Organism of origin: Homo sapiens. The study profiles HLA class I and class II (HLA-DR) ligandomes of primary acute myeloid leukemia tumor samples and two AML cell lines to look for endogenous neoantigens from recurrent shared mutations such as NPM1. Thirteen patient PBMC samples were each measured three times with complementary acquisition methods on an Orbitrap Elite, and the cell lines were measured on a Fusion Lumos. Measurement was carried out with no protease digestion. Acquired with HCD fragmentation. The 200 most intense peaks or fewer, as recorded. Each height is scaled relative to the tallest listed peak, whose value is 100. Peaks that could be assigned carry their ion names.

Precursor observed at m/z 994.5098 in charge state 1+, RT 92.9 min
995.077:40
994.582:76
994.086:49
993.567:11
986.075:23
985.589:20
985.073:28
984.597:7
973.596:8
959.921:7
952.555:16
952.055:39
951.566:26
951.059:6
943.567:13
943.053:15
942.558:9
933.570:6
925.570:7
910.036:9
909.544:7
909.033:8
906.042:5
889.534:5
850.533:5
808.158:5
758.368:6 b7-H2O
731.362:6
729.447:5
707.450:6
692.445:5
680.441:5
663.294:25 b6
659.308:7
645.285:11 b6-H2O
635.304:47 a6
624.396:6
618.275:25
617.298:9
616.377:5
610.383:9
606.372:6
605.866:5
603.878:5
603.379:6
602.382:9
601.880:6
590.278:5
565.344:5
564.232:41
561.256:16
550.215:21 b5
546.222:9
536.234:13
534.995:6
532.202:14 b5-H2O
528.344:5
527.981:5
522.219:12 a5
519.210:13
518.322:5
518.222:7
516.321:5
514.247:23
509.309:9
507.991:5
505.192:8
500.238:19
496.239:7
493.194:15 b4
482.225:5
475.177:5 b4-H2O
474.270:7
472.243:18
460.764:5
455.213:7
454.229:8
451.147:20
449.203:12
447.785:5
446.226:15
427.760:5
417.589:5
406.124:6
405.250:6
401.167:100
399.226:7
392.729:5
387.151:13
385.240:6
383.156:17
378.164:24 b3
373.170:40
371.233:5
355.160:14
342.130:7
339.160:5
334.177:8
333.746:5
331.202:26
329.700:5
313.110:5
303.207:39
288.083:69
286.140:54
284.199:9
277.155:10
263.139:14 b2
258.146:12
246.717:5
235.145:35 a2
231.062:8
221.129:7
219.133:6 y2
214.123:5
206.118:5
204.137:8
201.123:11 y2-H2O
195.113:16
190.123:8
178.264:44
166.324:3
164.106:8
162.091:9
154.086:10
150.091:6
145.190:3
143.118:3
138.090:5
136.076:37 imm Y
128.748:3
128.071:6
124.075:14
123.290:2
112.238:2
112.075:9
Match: YVDDGLISL [90%]
Formula: C45H71N9O16 | Calculated monoisotopic mass: 993.5019 Da | Error: +0.6 ppm | Explained intensity: 15% | Bond coverage: 6 of 8 | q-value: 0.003 | Source protein: Pyruvate kinase PKM (PKM, P14618) | Taxon: Homo sapiens | Stretches of unproven order: Y1-V2, S8-L9